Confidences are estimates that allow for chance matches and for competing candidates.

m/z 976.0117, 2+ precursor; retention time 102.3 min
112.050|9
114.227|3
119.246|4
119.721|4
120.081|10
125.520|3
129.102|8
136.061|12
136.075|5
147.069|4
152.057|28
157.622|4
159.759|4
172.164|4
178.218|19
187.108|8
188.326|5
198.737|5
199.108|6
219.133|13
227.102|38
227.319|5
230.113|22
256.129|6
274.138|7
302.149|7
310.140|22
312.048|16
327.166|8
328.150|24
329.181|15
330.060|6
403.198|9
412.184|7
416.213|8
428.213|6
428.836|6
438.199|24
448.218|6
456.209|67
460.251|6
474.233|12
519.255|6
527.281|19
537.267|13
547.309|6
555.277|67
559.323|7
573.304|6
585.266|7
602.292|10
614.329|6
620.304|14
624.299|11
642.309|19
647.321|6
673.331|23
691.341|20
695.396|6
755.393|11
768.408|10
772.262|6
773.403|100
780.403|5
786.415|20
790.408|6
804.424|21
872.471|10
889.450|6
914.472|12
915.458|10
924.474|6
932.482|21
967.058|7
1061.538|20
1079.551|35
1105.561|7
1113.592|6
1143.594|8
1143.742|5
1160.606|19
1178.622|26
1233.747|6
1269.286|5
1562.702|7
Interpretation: TATFAQALQFVPETQVSL
Estimated confidence: confident, 99%
Modifications: none; Formula: C89H139N21O28; Theoretical neutral mass: 1950.0098 Da; Error: -0.5 ppm; Explained intensity: 59%; Backbone bonds with an ion: 9 of 17; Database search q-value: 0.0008; Protein: Cytochrome b-c1 complex subunit 1, mitochondrial (UQCRC1, P31930); Measured neutral mass: 1950.009 Da
Fragment annotation:
m/z 120.081: imm(F)
m/z 219.133: y2
m/z 256.129: b3-18
m/z 274.138: b3
m/z 310.140: int. PET-18
m/z 328.150: int. PET
m/z 329.181: int. TQV
m/z 403.198: b4-18
m/z 416.213: int. TQVS
m/z 448.218: int. TFAQ
m/z 456.209: int. PETQ
m/z 460.251: int. ALQF
m/z 474.233: b5-18
m/z 547.309: y5
m/z 555.277: int. PETQV
m/z 602.292: b6-18
m/z 620.304: b6
m/z 642.309: int. PETQVS
m/z 673.331: b7-18
m/z 691.341: b7
m/z 755.393: y7-18
m/z 773.403: y7
m/z 786.415: b8-18
m/z 804.424: b8
m/z 872.471: y8
m/z 914.472: b9-18
m/z 915.458: b9-17
m/z 932.482: b9
m/z 1061.538: b10-18
m/z 1079.551: b10
m/z 1160.606: b11-18
m/z 1178.622: b11

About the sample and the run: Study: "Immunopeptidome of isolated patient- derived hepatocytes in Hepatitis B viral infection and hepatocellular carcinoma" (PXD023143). The material is from Homo sapiens. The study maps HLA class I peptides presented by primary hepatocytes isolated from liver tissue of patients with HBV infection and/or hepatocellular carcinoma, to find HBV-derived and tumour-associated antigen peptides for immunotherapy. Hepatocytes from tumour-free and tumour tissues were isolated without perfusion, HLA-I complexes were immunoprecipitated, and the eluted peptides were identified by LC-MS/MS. The sample: extract: HLA-I bound peptides (immunoprecipitation). Digestion protocol: none (no protease). The fragmentation method was HCD, and the measurements were made on Orbitrap Fusion Lumos.